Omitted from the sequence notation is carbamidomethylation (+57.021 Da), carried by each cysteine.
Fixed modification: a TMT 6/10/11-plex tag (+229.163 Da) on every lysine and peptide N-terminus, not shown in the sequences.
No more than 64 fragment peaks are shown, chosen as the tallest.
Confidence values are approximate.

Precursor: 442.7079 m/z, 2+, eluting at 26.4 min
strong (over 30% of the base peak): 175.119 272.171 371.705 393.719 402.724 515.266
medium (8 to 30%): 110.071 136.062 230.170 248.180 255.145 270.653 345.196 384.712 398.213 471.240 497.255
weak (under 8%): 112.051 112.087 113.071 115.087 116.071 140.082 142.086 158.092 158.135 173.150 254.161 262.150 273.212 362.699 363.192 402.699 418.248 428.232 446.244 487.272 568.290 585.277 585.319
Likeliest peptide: unidentified
Precursor neutral mass: 883.401 Da

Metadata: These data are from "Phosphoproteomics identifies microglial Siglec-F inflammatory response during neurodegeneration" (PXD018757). Origin (species): Mus musculus. Digestion protease: trypsin. Fragmentation by HCD.